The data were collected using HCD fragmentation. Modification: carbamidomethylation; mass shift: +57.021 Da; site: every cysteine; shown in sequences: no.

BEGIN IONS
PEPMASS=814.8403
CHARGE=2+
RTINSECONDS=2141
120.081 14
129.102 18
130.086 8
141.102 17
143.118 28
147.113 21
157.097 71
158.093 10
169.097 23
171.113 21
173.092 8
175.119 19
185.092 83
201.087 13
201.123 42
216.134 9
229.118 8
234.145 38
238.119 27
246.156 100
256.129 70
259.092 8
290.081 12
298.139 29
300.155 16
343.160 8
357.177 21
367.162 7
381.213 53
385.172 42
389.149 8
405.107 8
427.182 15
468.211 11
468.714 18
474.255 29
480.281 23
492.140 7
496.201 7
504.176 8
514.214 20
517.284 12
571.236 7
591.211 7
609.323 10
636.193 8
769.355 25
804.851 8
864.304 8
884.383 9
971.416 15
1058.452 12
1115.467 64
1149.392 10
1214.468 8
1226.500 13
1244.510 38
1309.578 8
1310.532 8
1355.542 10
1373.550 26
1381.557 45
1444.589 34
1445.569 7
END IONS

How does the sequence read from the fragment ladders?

Precursor m/z 814.8403 at 2+ works out to 1627.666 Da neutral mass.

y ions in order from the C-terminus, measured from water plus a proton (19.018):
y1 147.113: +128.095 = K
y2 234.145: +87.032 = S
y3 381.213: +147.068 = F
y4 480.281: +99.068 = V
y5 609.323: +129.042 = E
y6 769.355: +160.032 = C(+57.02)
y7 884.383: +115.028 = D
y8 971.416: +87.033 = S
y9 1058.452: +87.036 = S
y10 1115.467: +57.015 = G
y11 1244.510: +129.043 = E
y12 1373.550: +129.040 = E
y13 1444.589: +71.039 = A
Intact peptide (MH+) less the final y ion: 184.08 = a gap (could be P + S, in either order)

Reading the b ions from the N-terminus, with a proton (1.007) as the start:
b2 185.092: +184.085 = a gap (could be P + S, in either order)
b3 256.129: +71.037 = A
b4 385.172: +129.043 = E
b5 514.214: +129.042 = E
b6 571.236: +57.022 = G
b(n) 1149.392: +578.156 = residues left unassigned

Result: (184.085 Da)AEEGSSDCEVFSK, incomplete where a mass is shown.

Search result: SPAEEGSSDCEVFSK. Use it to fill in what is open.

184.085 Da is SP, whose residues add up to 184.085.
Peptide mass: 1627.667 Da (calculated).

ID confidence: almost certain
Annotation: 185.092 -> b2, 157.097 -> a2, 256.129 -> b3, 1115.467 -> y10, 381.213 -> y3, 385.172 -> b4, 201.123 -> internal EV-CO, 234.145 -> y2, 1244.510 -> y11, 1444.589 -> y13, 298.139 -> internal PAE, 238.119 -> b3-H2O, 1373.550 -> y12, 769.355 -> y6, 480.281 -> y4, 169.097 -> internal PA, 147.113 -> y1, 357.177 -> a4, 514.214 -> b5, 129.102 -> y1-H2O, 141.102 -> internal PA-CO, 427.182 -> internal PAEE, 971.416 -> y8, 120.081 -> imm F, 201.087 -> internal AE, 1226.500 -> y11-H2O, 1058.452 -> y9, 290.081 -> internal CE, 609.323 -> y5, 1355.542 -> y12-H2O, 1149.392 -> b11, 216.134 -> y2-H2O, 884.383 -> y7, 259.092 -> internal EE, 229.118 -> internal EV, 504.176 -> internal DCEV, 173.092 -> internal AE-CO, 130.086 -> y1-NH3, 405.107 -> internal DCE, 389.149 -> internal CEV, 496.201 -> b5-H2O, 367.162 -> b4-H2O, 571.236 -> b6, 492.140 -> internal SDCE